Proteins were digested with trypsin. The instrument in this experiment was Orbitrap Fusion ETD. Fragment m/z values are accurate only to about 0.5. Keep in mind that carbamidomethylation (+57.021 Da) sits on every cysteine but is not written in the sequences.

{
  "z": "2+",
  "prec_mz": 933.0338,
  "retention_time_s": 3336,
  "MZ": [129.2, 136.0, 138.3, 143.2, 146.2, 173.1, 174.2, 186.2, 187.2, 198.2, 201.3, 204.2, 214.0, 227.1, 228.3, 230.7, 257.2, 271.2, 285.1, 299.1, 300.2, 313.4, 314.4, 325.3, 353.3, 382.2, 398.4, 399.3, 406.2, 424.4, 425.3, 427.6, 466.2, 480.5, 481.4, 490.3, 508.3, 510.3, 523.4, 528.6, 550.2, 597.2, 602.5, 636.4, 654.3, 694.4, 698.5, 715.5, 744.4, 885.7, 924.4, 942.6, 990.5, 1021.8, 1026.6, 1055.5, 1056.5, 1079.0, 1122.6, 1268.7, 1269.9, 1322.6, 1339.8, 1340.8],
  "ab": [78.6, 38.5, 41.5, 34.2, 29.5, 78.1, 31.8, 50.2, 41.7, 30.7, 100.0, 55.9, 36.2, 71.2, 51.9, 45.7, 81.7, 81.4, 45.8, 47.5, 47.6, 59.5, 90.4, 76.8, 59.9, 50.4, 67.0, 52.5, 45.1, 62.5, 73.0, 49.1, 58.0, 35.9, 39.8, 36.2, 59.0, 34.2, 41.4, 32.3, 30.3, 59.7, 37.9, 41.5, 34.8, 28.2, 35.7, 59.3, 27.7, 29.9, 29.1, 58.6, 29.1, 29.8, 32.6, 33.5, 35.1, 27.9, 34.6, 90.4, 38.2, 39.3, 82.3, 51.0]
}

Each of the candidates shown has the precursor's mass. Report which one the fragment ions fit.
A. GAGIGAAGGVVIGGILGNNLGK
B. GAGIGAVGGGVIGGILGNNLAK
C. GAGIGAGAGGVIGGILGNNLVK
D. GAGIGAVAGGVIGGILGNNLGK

Answer: D
A count of matched b and y ions gives 11 for A, 5 for B, 4 for C and 15 for D.

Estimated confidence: very strong, 99%
Matched peaks: 204.2: y2; 602.5: y6; 715.5: y7; 885.7: y9; 942.6: y10; 1055.5: y11; 528.6: y11^2; 1268.7: y14; 1339.8: y15; 129.2: b2; 186.2: b3; 299.1: b4; 597.2: b8; 654.3: b9; 508.3: b7-H2O; 636.4: b9-H2O; 694.4: b10-NH3; 1269.9: y14 isotope; 1340.8: y15 isotope